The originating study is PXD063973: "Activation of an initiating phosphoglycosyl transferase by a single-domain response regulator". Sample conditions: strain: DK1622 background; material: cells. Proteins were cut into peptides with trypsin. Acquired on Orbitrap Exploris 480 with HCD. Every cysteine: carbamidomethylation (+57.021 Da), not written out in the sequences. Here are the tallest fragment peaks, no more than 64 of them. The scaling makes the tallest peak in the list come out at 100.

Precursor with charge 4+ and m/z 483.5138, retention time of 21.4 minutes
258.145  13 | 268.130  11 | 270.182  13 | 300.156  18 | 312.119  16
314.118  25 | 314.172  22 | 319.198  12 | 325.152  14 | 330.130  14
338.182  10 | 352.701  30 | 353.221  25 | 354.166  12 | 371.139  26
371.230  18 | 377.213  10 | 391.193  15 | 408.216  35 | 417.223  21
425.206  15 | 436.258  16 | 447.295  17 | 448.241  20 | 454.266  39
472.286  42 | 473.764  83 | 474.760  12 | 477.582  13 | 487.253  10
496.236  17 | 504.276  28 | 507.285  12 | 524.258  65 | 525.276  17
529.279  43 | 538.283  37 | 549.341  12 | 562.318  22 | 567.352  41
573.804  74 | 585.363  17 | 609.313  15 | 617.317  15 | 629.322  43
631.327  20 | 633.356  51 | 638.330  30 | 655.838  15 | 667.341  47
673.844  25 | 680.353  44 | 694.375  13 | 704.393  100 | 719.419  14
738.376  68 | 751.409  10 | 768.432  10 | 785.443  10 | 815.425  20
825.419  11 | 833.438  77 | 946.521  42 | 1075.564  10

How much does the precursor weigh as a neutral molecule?
1930.026 Da; that is (m/z − 1.00728) times 4.

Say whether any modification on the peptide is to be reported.
No modifications to list.

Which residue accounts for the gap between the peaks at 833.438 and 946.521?
The residue mass of leucine or isoleucine (L/I) is 113.084, which matches the gap of 113.083.

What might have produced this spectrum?
1. EKLTLAEAELEAADKTAK - 99%

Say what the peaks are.
319.20 (y3+), 447.30 (y4+), 562.32 (y5+), 633.36 (y6+), 704.39 (y7+), 352.70 (y7++), 833.44 (y8+), 417.22 (y8++), 946.52 (y9+), 473.76 (y9++), 1075.56 (y10+), 538.28 (y10++), 573.80 (y11++), 638.33 (y12++), 673.84 (y13++), 258.15 (b2+), 371.23 (b3+), 585.36 (b5+), 785.44 (b7+), 815.43 (y8-H2O+), 408.22 (y8-H2O++), 529.28 (y10-H2O++), 629.32 (y12-H2O++), 353.22 (b3-H2O+), 454.27 (b4-H2O+), 567.35 (b5-H2O+), 312.12 (internal EAE-H2O), 314.17 (internal LAE), 330.13 (internal EAE)

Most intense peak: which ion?
Peak at m/z 704.393, assigned y7+: the last 7 residues (AADKTAK), charge 1+.

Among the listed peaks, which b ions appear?
b2, b3, b5 and b7.

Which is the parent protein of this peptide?
Inner membrane protein YqiK (MXAN_3571, Q1D6G2), residues 420 to 437.

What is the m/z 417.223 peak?
m/z 417.223 represents y8++, namely the last 8 residues (EAADKTAK), charge 2+.